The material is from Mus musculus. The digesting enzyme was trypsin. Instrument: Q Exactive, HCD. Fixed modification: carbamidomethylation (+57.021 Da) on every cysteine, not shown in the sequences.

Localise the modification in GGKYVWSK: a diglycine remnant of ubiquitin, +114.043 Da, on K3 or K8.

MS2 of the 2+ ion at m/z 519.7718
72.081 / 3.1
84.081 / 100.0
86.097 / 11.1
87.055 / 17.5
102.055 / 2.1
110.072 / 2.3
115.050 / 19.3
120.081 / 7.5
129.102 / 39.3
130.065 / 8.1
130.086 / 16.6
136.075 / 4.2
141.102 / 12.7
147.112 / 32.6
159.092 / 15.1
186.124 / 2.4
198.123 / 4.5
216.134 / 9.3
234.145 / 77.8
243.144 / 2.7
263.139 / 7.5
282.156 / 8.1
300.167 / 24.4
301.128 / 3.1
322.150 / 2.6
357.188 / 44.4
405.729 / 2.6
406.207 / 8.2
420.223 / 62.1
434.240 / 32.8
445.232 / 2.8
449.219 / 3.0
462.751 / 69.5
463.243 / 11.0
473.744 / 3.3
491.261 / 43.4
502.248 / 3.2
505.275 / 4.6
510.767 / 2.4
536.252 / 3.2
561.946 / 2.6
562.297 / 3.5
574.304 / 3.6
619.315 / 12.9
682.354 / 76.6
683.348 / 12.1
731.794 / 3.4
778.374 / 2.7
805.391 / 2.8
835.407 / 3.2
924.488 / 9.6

K3, not K8, is consistent with y2 at 234.145, y3 at 420.223 and y5 at 682.354. The modification resides on K3; written in full, GGK(gg)YVWSK.

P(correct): 0.99
Assignments: 72.08 is V immonium, 84.08 is K-NH3 immonium, 87.06 is a2, 115.05 is b2, 129.10 is y1-H2O, 130.09 is y1-NH3, 136.08 is Y immonium, 147.11 is y1, 159.09 is W immonium, 216.13 is y2-H2O, 234.15 is y2, 263.14 is YV internal, 300.17 is GK(gg) internal, 357.19 is b3, 406.21 is K(gg)Y internal, 420.22 is y3, 449.22 is YVW internal, 462.75 is y6^2, 491.26 is y7^2, 505.28 is K(gg)YV internal, 510.77 is prec-H2O^2, 536.25 is YVWS internal, 562.30 is GK(gg)YV internal, 619.32 is b5, 682.35 is y5, 805.39 is b6, 924.49 is y6